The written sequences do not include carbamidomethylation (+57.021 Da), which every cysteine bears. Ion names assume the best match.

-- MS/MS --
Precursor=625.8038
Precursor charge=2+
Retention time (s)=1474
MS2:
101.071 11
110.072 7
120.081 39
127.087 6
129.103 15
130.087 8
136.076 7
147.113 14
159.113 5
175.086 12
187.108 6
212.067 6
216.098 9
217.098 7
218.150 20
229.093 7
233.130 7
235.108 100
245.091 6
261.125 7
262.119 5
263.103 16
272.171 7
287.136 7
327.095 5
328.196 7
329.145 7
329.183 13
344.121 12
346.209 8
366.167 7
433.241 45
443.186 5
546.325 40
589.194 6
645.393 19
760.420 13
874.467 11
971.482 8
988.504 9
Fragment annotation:
ion	m/z
a2	235.108
y4	433.241
y5	546.325
Imm-F	120.081
y2	218.150
y6	645.393
b2	263.103
y1-H2O	129.103
y1	147.113
y3-NH3	329.183
y7	760.420
internal NND	344.121
y8	874.467
Imm-Q	101.071
internal SQ	216.098
y9	988.504
y9-NH3	971.482
y3	346.209
y1-NH3	130.087
internal NN	229.093
internal NDV	329.145
internal SQA	287.136
y3-H2O	328.196
b5-NH3	589.194
b2-H2O	245.091
internal FN	262.119
internal NNDV	443.186
Likeliest peptide: DFNNDVLSQAK
Confidence: almost certain, 99%
Formula: C53H83N15O20; Bond coverage: 9 of 10; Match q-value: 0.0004; Observed mass: 1249.593 Da

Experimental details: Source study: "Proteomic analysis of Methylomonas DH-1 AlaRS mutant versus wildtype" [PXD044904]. Organism of origin: Methylomonas sp. Conditions of this sample: strain: DH-1; material: cells; medium: nitrate mineral salts medium with 20% methane. Enzymatic digestion was performed using trypsin. Data were collected with HCD fragmentation on Q Exactive Plus.